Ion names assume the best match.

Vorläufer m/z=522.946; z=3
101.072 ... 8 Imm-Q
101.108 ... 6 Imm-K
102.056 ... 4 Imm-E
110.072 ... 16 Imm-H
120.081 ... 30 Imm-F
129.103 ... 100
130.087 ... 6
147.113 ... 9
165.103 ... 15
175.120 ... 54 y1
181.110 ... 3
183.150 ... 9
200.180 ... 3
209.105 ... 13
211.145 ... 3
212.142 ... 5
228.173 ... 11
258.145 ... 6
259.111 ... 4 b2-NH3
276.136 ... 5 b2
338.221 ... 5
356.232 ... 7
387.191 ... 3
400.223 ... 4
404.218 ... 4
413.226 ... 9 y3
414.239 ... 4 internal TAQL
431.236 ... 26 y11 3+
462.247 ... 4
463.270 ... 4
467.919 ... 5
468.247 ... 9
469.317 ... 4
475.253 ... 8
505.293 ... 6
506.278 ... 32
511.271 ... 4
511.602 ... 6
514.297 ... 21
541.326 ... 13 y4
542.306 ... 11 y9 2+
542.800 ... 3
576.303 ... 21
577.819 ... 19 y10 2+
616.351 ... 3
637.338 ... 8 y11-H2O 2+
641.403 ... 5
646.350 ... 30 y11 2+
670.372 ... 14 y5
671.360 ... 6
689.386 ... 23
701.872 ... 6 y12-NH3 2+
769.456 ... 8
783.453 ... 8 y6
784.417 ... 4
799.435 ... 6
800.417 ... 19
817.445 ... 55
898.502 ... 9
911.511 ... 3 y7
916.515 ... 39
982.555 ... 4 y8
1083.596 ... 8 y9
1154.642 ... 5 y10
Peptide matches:
1) FQHATAQLEKTHR: 0.99
Source protein: Large ribosomal subunit protein uL29 (rpmC, A0A4P6HN06) | Protein positions: 30-42
Probable second peptide in the scan: KVQITAQEK, 2+, precursor 522.81. Ions: y1 147.113, b2 228.173, b3 356.232, y3 404.218, b4 469.317, y4 475.253, y5 576.303, b6 641.403, y6 689.386, y7 817.445, b8 898.502, y8 916.515

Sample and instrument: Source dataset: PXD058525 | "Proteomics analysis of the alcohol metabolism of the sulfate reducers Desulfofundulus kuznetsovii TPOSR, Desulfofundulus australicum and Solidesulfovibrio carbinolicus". The sample: material: cells; genotype: wild type; treatment: electron donor: ethanol; dose: 20 mM; medium: sulfate basal medium with cobalt and vitamin B12; time: mid-exponential phase. The enzyme used for digestion was trypsin. Instrument used: Orbitrap Exploris 480. Fragmentation used: HCD.